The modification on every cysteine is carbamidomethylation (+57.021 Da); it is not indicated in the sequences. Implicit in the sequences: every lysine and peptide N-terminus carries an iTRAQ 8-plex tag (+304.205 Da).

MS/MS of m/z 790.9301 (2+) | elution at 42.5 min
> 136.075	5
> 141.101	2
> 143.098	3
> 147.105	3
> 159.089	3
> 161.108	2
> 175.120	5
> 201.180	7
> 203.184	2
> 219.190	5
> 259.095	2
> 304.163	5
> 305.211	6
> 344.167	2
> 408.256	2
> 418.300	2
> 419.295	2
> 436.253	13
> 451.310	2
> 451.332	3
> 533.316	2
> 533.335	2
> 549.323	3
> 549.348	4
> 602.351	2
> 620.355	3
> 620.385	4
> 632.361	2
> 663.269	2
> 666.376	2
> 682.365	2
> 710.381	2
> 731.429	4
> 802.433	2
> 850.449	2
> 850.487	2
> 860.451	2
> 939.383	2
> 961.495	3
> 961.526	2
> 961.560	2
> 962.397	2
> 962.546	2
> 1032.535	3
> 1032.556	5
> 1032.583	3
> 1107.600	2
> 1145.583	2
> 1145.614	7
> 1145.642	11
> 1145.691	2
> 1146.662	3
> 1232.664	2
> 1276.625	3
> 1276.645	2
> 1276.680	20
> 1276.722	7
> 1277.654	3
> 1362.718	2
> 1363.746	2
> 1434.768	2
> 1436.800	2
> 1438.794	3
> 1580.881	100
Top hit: MLATEVTGLWR (0.99)
Modifications: only the fixed ones | Molecular formula: C64[13C]7H117N18[15N]O19S | Calculated monoisotopic mass: 1579.8699 Da | Mass error: -15.3 ppm | Matched intensity: 53% | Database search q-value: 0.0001
Peaks accounted for:
p 1580.881
b1 436.253
y10 1145.642
y9 1032.556
y1 175.120
y6 731.429
b3 620.385
b2 549.348
b7-H2O 1032.583
imm(W) 159.089
y8 961.495
a1 408.256
y5 632.361
y7 860.451
b5 850.449
b8 1107.600
y2-NH3 344.167

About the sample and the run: The biological source of the sample is Arachis hypogaea. The sample: run type: fraction series; material: shell; extract: high-pH reversed-phase peptide fraction; itraq channels: mixed treatment conditions. Enzyme used for proteolysis: trypsin. The data come from TripleTOF 5600.